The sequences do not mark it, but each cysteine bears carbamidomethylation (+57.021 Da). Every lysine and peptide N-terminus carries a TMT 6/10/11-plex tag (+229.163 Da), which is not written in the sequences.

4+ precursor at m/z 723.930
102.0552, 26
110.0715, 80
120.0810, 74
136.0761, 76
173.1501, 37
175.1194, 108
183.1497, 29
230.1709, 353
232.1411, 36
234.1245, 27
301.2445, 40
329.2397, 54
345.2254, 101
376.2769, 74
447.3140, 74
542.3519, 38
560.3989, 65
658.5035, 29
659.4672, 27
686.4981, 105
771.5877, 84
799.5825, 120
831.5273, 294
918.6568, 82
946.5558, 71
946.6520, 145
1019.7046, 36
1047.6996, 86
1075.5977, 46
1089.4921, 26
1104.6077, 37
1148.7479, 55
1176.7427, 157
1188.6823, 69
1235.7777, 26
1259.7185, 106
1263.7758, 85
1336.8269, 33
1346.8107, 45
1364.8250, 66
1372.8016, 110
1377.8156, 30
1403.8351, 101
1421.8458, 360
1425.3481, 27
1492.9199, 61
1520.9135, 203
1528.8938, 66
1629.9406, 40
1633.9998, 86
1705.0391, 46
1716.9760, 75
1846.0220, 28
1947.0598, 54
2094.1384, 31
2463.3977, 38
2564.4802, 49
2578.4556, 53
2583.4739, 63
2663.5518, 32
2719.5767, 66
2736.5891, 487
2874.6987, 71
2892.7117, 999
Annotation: [(175.12, "y1"), (232.14, "y2"), (345.23, "y3"), (831.53, "y5"), (946.56, "y6"), (1075.60, "y7"), (1188.68, "y8"), (1259.72, "y9"), (1372.80, "y10"), (1528.89, "y12"), (1629.94, "y13"), (1716.98, "y14"), (1846.02, "y15"), (1947.06, "y16"), (2094.14, "y17"), (2564.48, "y19"), (329.24, "b1"), (686.50, "b2"), (799.58, "b3"), (946.65, "b4"), (1047.70, "b5"), (1176.74, "b6"), (1263.78, "b7"), (1364.83, "b8"), (1421.85, "b9"), (1520.91, "b10"), (1634.00, "b11"), (1705.04, "b12"), (1346.81, "b8-H2O"), (1403.84, "b9-H2O"), (301.24, "a1"), (658.50, "a2"), (771.59, "a3"), (918.66, "a4"), (1019.70, "a5"), (1148.75, "a6"), (1235.78, "a7"), (1336.83, "a8"), (1492.92, "a10"), (2892.71, "precursor"), (102.06, "E immonium"), (120.08, "F immonium"), (230.17, "cleaved tag")]
Proposed peptide: VKLFTESTGVLALEDKELGR [0.99]
Elemental formula: C122[13C]12H225N28[15N]3O38 | Calculated mass: 2891.6940 Da | Share of listed intensity explained: 77% | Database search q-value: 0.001 | Measured neutral mass: 2891.691 Da | Order not fixed by the main ion series: K16-E17

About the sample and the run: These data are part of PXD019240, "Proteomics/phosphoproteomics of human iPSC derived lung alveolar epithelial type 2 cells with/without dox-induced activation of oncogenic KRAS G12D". In terms of species, the sample is from Homo sapiens. Experimental condition: strain: iPSC line with NKX2-1 GFP and SFTPC tdTomato reporters; material: iPSC-derived alveolar epithelial type 2 cells; genotype: doxycycline-inducible KRAS G12D in AAVS1; extract: whole proteome; tmt mix: doxycycline vs vehicle. For digestion, trypsin was used. Acquisition instrument: Q Exactive HF-X. Fragments with a clear isotope pattern were recalculated as singly charged ions.